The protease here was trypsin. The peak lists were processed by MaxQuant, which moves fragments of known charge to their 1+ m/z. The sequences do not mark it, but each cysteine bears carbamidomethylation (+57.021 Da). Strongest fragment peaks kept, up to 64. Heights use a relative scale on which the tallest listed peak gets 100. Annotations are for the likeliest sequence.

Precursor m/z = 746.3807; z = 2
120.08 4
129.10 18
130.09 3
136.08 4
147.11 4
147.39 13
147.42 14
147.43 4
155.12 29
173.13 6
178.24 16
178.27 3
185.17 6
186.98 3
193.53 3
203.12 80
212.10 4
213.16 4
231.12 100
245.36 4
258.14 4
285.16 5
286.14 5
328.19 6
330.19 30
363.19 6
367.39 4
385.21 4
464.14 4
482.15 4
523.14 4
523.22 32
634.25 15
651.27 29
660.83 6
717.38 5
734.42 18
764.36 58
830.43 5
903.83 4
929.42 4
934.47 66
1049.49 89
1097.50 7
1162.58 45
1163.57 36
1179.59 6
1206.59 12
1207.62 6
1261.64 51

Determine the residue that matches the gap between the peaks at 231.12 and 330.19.
gap=99.07; residue=valine (V); residue mass=99.07

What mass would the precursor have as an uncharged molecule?
The expression (m/z − 1.00728) × 2 evaluates to 1490.747 Da.

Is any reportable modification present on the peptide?
No modification to report.

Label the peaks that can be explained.
147.11,y1 +K
363.19,y3 +SE
523.22,y4 +C
651.27,y5 +Q
764.36,y6 +I
934.47,y8 +GI
1049.49,y9 +D
1162.58,y10 +L
1261.64,y11 +V
231.12,b2 +VM
330.19,b3 +V
129.10,y1-H2O
130.09,y1-NH3
258.14,y2-H2O
634.25,y5-NH3
203.12,a2
185.17,internal-VL-CO
213.16,internal-VL
286.14,internal-LDG
328.19,internal-VLD
385.21,internal-VLDG

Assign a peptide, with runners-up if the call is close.
- VMVLDGIIQCSEK (99%)

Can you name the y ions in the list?
y1, y3, y4, y5, y6, y8, y9, y10 and y11.

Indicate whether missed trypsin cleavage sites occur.
No missed sites.

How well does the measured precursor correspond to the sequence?
Compared with the calculated m/z (746.3809), the error amounts to -0.3 ppm.

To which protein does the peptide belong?
Spermidine synthase (LOC113497424, A0A7E5VXC7, Trichoplusia ni), residues 50 to 62.